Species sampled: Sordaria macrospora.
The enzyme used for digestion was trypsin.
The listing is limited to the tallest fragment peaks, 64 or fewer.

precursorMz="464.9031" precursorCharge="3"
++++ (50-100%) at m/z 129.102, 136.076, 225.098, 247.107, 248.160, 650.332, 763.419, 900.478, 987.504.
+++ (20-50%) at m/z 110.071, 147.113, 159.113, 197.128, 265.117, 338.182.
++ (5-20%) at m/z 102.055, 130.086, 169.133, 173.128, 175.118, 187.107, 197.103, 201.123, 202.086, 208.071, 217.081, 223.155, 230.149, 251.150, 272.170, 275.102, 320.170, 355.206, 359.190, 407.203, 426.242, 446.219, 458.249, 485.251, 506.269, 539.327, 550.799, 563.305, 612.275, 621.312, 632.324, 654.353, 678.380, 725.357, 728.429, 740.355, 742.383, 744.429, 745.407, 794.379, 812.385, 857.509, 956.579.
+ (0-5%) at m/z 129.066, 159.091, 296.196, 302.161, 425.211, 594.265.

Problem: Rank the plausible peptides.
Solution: {"EYLSHLSVSETK": "near certain"}

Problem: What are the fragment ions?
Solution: 102.055 (a1), 110.071 (immonium H), 129.102 (y1-H2O), 130.086 (y1-NH3), 136.076 (immonium Y), 147.113 (y1), 159.113 (int. SV-CO), 173.128 (int. LS-CO), 187.107 (int. SV), 197.103 (int. SH-CO), 201.123 (int. LS), 217.081 (int. SE), 223.155 (int. HL-CO), 225.098 (int. SH), 230.149 (y2-H2O), 248.160 (y2), 251.150 (int. HL), 265.117 (a2), 275.102 (b2-H2O), 320.170 (int. LSH-H2O), 338.182 (int. LSH), 359.190 (y3-H2O), 425.211 (int. SHLS), 446.219 (y4-H2O), 485.251 (y9-H2O²⁺), 550.799 (y10²⁺), 563.305 (y5), 612.275 (b5-H2O), 632.324 (y11²⁺), 650.332 (y6), 725.357 (b6-H2O), 745.407 (y7-H2O), 763.419 (y7), 812.385 (b7-H2O), 900.478 (y8), 987.504 (y9)

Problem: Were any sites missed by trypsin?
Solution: It has none.